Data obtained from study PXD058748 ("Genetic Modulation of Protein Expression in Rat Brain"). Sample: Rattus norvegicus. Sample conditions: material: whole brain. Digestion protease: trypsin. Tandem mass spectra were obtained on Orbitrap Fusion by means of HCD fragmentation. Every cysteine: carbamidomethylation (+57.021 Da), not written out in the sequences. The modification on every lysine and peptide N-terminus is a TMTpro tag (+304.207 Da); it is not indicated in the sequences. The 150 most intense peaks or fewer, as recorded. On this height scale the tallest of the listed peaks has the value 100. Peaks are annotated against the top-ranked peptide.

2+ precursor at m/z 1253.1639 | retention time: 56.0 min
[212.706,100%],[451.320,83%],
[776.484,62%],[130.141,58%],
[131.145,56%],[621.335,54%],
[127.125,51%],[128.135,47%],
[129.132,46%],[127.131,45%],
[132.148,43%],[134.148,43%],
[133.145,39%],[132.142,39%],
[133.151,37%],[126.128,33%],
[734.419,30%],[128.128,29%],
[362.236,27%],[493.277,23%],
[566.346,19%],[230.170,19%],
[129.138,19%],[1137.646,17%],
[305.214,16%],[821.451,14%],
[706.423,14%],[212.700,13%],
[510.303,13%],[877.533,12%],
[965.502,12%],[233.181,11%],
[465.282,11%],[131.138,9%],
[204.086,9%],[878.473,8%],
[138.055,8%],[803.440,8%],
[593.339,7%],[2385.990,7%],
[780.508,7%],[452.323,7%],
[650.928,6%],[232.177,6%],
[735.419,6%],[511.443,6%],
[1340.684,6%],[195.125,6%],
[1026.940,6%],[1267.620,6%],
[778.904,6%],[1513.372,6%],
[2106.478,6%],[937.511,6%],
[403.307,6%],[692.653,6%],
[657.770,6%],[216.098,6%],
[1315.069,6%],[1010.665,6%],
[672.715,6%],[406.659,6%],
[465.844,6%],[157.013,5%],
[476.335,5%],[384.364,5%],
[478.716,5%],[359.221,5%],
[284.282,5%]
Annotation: {"126.128": "reporter", "127.125": "reporter", "127.131": "reporter", "128.128": "reporter", "128.135": "reporter", "129.132": "reporter", "129.138": "reporter", "130.141": "reporter", "131.138": "reporter", "131.145": "reporter", "132.142": "reporter", "132.148": "reporter", "133.145": "reporter", "133.151": "reporter", "134.148": "reporter", "216.098": "internal NT", "305.214": "cleaved tag", "362.236": "b1", "451.320": "y1", "452.323": "y1+i", "465.282": "a2", "493.277": "b2", "566.346": "y2", "593.339": "a3", "621.335": "b3", "706.423": "a4", "734.419": "b4", "735.419": "b4+i", "776.484": "y4", "803.440": "b5-H2O", "821.451": "b5", "877.533": "y5", "878.473": "b6", "937.511": "a7", "965.502": "b7", "1137.646": "y7", "1267.620": "b10"}
Top hit: GMQLSGSTSNTPYTPLDK (confidence 99%)
Modified residues: only the fixed ones | Molecular formula: C96[13C]14H179N23[15N]4O36S | Calculated monoisotopic mass: 2504.3078 Da | Intensity explained: 77% | Bonds covered: 13 of 17 | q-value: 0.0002 | From protein: Bridge-like lipid transfer protein family member 1 (Bltp1, F1LVK0) | Taxon: Rattus norvegicus | Neutral mass: 2504.313 Da | Order not shown by the fragments: T8-N10, P12-Y13, P15-L16